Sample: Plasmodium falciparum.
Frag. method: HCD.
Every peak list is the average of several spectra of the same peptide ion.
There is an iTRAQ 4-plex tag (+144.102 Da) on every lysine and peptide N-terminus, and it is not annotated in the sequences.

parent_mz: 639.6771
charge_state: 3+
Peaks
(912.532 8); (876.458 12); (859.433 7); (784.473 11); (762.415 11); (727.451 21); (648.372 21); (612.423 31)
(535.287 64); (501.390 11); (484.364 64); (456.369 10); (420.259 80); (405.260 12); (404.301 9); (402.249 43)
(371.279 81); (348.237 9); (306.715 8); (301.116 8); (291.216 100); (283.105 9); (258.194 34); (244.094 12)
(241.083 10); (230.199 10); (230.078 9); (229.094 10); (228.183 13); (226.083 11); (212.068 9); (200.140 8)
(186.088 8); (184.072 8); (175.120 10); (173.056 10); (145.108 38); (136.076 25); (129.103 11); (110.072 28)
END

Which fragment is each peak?
y1+ = 291.216, y2+ = 420.259, y3+ = 535.287, y4+ = 648.372, y5+ = 762.415, y6+ = 876.458, b1+ = 258.194, b2+ = 371.279, b3+ = 484.364, b4+ = 612.423, b5+ = 727.451, b6+ = 784.473, b7+ = 912.532, y2-H2O+ = 402.249, y6-NH3+ = 859.433, a1+ = 230.199, a3+ = 456.369, DG internal = 173.056, GQ internal = 186.088, NN internal = 229.094, QD internal = 244.094, QDG internal = 301.116, intact tag = 145.108

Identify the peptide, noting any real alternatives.
IIIQDGQENNLDEK
Est. probability: 99%

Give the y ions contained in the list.
y1, y2, y3, y4, y5 and y6.

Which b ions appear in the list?
b1, b2, b3, b4, b5, b6 and b7.